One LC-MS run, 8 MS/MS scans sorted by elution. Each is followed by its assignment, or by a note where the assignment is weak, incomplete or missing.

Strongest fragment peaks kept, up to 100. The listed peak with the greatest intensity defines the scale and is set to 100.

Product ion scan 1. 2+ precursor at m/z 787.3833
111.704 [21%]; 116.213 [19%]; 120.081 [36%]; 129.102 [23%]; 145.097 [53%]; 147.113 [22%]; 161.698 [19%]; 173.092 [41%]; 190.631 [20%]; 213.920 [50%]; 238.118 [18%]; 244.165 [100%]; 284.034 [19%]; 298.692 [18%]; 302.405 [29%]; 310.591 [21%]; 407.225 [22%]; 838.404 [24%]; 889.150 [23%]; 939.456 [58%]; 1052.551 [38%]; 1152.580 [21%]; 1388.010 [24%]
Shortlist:
1. TASDFITK(+57.02)MDYPK (0.60)
2. TASDFITKM(+57.02)DYPK (0.10)
3. TASDFITKMD(+57.02)YPK (0.05)
The peaks do not settle the modification site.
Ions assigned (best match): 120.081 is immonium F, 129.102 is y1-H2O, 145.097 is a2, 147.113 is y1, 173.092 is b2, 244.165 is y2, 407.225 is y3, 838.404 is y6, 939.456 is y7, 1052.551 is y8

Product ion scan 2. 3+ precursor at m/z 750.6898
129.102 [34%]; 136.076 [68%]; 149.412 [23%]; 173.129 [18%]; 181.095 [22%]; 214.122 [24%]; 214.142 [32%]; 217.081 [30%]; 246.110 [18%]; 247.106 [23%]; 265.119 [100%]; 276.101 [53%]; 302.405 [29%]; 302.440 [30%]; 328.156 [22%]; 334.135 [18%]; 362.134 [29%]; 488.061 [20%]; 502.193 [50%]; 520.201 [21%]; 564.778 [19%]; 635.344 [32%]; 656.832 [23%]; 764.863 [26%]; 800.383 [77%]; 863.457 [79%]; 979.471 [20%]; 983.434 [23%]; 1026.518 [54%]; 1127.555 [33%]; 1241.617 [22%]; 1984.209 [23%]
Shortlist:
1. EYSGTIASEANTYLNSK(+58.01)STR (0.35)
Ions assigned: 136.076 is immonium Y, 217.081 is internal-SE, 246.110 is internal-SGT, 265.119 is a2, 362.134 is b3-H2O, 520.201 is b5-H2O, 656.832 is y11^2, 764.863 is y13^2, 800.383 is y14^2, 863.457 is y7, 979.471 is y18^2, 1026.518 is y8, 1127.555 is y9, 1241.617 is y10

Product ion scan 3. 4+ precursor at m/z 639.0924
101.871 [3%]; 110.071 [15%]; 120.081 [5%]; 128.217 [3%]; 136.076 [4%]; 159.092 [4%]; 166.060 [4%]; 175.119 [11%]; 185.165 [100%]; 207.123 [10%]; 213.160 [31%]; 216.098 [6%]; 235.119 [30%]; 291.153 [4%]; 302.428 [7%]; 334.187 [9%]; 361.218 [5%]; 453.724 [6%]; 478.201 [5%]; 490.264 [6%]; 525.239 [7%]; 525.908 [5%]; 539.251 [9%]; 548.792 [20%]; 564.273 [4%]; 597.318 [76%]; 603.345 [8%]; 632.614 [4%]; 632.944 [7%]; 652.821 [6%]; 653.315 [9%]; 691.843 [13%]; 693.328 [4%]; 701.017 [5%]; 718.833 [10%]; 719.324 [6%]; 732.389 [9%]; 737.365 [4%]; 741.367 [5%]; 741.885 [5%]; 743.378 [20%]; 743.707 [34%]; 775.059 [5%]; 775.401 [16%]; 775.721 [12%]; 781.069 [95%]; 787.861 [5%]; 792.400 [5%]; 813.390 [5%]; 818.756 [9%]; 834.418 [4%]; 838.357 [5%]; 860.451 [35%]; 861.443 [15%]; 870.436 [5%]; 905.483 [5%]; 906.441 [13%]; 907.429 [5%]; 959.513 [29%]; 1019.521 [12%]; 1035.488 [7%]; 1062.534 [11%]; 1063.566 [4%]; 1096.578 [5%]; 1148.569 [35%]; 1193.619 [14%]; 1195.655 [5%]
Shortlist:
1. VILGAH(+57.02)QEVNLEPHVQEIEVSR (0.60)
2. VILGAHQE(+57.02)VNLEPHVQEIEVSR (0.10)
The peaks do not settle the modification site.
Ions assigned (best match): 110.071 is immonium H, 175.119 is y1, 185.165 is a2, 207.123 is internal-PH-CO, 213.160 is b2, 235.119 is internal-PH, 334.187 is internal-PHV, 361.218 is y3, 490.264 is y4, 548.792 is y9^2, 597.318 is y10^2, 603.345 is y5, 732.389 is y6, 743.378 is y19^3, 743.707 is y19^3 isotope, 775.401 is y13^2, 781.069 is y20^3, 818.756 is y21^3, 860.451 is y7, 905.483 is b8, 959.513 is y8, 1096.578 is y9, 1193.619 is y10

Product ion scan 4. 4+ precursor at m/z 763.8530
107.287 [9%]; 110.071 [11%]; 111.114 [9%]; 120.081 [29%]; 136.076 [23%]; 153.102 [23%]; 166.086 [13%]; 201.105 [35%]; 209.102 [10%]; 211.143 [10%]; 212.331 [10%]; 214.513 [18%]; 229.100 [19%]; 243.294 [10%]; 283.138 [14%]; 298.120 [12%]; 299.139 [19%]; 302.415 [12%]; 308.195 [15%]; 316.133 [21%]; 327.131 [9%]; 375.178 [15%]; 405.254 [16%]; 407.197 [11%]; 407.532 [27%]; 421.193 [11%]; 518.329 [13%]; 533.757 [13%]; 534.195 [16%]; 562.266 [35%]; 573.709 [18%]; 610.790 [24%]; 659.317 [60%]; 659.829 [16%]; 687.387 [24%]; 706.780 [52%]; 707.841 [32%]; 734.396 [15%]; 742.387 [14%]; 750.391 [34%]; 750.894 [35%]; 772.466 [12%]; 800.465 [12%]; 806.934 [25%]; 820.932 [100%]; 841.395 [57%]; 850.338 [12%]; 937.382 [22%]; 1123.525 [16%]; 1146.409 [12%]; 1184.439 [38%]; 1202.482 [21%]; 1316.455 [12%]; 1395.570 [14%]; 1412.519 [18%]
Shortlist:
1. DHSHGPPLPQGPPPLLPMSC(+57.02)SSC(+57.02)QHATF (0.90)
Precursor mass error: +1.3 ppm
Intensity explained: 61%
Cleavage: one end was not made by the enzyme
Order not fixed by the main ion series: D1-P6, P7-L8, P9-Q10, P17-M18, S19-C20, S22-T27
Ions assigned: 110.071 is immonium H, 120.081 is immonium F, 166.086 is y1, 201.105 is internal-PM-CO, 209.102 is internal-HA, 211.143 is internal-PL, 229.100 is internal-PM, 283.138 is internal-PQG, 308.195 is internal-PPL, 316.133 is b6^2, 375.178 is b11^3, 407.532 is b12^3, 421.193 is b8^2, 518.329 is internal-PPPLL, 533.757 is b10^2, 562.266 is b11^2, 610.790 is b12^2, 659.317 is b13^2, 706.780 is y12^2, 707.841 is b14^2, 820.932 is b16^2, 841.395 is b8, 850.338 is y7, 937.382 is y8, 1123.525 is b11, 1184.439 is y10, 1412.519 is y12

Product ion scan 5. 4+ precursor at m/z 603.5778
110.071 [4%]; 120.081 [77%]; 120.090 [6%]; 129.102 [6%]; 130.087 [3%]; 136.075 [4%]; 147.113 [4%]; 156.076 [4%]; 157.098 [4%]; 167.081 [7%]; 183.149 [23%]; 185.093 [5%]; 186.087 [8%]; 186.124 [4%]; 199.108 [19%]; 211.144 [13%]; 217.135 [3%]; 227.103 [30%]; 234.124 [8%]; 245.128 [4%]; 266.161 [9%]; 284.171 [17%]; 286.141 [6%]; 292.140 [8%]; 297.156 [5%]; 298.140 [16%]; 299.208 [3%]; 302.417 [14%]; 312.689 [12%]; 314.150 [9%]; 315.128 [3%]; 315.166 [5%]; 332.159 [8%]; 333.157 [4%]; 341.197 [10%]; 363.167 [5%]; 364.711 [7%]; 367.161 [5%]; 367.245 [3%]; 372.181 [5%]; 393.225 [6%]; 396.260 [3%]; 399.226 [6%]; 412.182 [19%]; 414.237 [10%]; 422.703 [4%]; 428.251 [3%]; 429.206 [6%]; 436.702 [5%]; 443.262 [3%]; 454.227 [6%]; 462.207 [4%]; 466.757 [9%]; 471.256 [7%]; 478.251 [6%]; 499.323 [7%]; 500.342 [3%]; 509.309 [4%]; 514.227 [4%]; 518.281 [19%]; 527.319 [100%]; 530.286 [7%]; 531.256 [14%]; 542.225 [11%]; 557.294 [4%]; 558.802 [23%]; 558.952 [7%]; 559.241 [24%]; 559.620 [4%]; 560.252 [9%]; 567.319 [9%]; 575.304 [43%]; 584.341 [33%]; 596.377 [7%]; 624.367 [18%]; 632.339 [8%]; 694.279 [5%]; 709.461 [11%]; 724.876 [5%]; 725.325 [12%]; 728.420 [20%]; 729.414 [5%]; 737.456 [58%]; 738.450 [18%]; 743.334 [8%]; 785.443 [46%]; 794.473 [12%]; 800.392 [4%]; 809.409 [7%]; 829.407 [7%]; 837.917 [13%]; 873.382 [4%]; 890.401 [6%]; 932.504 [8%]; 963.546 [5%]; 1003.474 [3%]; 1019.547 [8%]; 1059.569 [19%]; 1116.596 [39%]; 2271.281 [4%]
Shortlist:
1. KGEVLPLPEANFPSFPLPH(+57.02)HK (0.70)
Ions assigned: 110.071 is immonium H, 120.081 is immonium F, 129.102 is y1-H2O, 130.087 is y1-NH3, 147.113 is y1, 157.098 is internal-PS-CO, 167.081 is internal-PS-H2O, 183.149 is internal-LP-CO, 185.093 is internal-PS, 186.087 is internal-AN, 186.124 is b2, 199.108 is b4-NH3^2, 211.144 is internal-LP, 217.135 is internal-FP-CO, 227.103 is internal-PE, 245.128 is internal-FP, 266.161 is y2-H2O, 284.171 is y2, 286.141 is internal-GEV, 292.140 is internal-PH(+57.02), 297.156 is b3-H2O, 298.140 is b3-NH3, 312.689 is b6^2, 314.150 is internal-FPS-H2O, 315.128 is internal-EAN, 315.166 is b3, 332.159 is internal-FPS, 333.157 is internal-ANF, 393.225 is y6^2, 399.226 is internal-GEVL, 412.182 is internal-PEAN, 414.237 is b4, 466.757 is y7^2, 478.251 is y3, 499.323 is a5, 509.309 is b5-H2O, 527.319 is b5, 557.294 is y4-H2O, 558.802 is y9^2, 558.952 is y14^3, 575.304 is y4, 596.377 is a6, 624.367 is b6, 632.339 is y10^2, 709.461 is a7, 724.876 is y12^2, 737.456 is b7, 785.443 is y6, 829.407 is y14-NH3^2, 837.917 is y14^2, 932.504 is y7, 963.546 is b9, 1019.547 is y8, 1116.596 is y9

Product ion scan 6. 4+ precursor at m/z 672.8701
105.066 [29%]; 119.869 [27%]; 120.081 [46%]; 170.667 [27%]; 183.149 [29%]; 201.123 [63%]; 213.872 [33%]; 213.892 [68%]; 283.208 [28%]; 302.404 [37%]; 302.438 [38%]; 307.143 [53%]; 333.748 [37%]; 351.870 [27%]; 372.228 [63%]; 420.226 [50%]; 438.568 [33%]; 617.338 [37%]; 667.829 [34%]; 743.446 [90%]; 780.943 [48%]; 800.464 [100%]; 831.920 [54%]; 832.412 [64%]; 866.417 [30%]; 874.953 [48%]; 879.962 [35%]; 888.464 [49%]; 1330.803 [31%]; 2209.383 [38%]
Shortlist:
1. IYHSHIDAPK(+57.02)DIASGLIGPLIIC(+57.02)K (0.30)
Ions assigned: 307.143 is y2, 372.228 is y6^2, 420.226 is y3, 667.829 is b11^2, 743.446 is y6, 800.464 is y7, 831.920 is b15^2, 866.417 is b7, 888.464 is b16^2

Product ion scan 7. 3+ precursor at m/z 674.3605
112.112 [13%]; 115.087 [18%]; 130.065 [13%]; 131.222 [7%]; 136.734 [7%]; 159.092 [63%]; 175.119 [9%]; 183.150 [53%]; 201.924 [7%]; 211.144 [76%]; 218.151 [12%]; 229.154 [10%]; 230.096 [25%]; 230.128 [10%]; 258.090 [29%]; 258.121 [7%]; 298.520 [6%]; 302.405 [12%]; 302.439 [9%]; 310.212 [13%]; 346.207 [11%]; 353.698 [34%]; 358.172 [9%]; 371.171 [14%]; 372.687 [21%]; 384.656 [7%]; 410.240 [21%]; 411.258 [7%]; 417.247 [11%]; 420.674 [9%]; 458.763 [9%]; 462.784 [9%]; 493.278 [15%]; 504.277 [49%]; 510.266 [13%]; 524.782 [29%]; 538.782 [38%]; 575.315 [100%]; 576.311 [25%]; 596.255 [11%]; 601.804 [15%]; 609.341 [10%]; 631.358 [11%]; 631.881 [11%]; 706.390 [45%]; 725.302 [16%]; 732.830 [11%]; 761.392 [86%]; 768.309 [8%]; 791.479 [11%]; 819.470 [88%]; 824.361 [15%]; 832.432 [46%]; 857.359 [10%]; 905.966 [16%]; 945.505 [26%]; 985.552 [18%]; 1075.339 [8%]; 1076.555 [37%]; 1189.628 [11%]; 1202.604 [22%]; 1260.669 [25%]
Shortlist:
1. (+26.02)-LAVTTHGLPC(+57.02)LAWASAQAK (0.75)
Ions assigned: 112.112 is a1, 159.092 is immonium W, 183.150 is a2, 211.144 is b2, 218.151 is y2, 230.096 is internal-PC(+57.02)-CO, 258.090 is internal-PC(+57.02), 310.212 is b3, 346.207 is y3, 353.698 is b7^2, 358.172 is internal-ASAQ, 371.171 is internal-LPC(+57.02), 372.687 is y7-NH3^2, 410.240 is b8^2, 411.258 is b4, 417.247 is y4, 458.763 is b9^2, 504.277 is y5, 538.782 is b10^2, 575.315 is y6, 601.804 is y11^2, 631.358 is b6-H2O, 706.390 is b7, 761.392 is y7, 791.479 is a8, 819.470 is b8, 832.432 is y8, 905.966 is y17^2, 945.505 is y9, 1076.555 is b10, 1189.628 is b11, 1202.604 is y11, 1260.669 is b12

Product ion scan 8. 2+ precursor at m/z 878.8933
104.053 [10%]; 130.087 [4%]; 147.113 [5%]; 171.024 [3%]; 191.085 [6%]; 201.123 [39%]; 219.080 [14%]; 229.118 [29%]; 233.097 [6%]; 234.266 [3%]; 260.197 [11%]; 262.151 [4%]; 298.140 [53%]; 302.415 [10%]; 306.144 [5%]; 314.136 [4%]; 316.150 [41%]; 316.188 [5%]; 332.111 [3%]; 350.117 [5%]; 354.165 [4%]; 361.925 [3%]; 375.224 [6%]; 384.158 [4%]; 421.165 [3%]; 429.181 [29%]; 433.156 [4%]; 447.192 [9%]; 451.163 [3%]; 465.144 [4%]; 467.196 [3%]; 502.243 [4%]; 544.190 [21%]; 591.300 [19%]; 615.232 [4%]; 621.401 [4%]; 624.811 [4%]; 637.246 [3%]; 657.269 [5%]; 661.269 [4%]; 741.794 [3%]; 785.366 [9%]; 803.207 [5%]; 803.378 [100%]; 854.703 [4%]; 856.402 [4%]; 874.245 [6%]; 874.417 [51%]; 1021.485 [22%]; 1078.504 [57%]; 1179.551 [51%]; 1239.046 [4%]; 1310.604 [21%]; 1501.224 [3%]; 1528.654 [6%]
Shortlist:
1. DISMMTGFAPDTDDLK (0.99)
Precursor mass error: +1.4 ppm
Intensity explained: 87%
Cleavage: one end was not made by the enzyme
Order not fixed by the main ion series: D1-I2, P10-D11, T12-D13
Ions assigned: 104.053 is immonium M, 130.087 is y1-NH3, 147.113 is y1, 191.085 is internal-SM-CO, 201.123 is a2, 219.080 is internal-SM, 229.118 is b2, 233.097 is internal-MT, 260.197 is y2, 298.140 is b3-H2O, 306.144 is internal-TGF, 314.136 is internal-PDT, 316.150 is b3, 332.111 is internal-DTD, 375.224 is y3, 429.181 is b4-H2O, 447.192 is b4, 502.243 is y9-H2O^2, 544.190 is internal-PDTDD, 591.300 is y5, 657.269 is internal-PDTDDL, 661.269 is b6-H2O, 785.366 is y7-H2O, 803.378 is y7, 856.402 is y8-H2O, 874.417 is y8, 1021.485 is y9, 1078.504 is y10, 1179.551 is y11, 1310.604 is y12, 1528.654 is y14

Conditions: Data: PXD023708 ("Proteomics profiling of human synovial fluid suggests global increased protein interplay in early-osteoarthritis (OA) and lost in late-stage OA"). Material from Homo sapiens was analysed. Conditions of this sample: material: synovial fluid; clinical group: knee osteoarthritis. enzyme=trypsin. Recorded with HCD fragmentation (instrument: Q Exactive HF-X).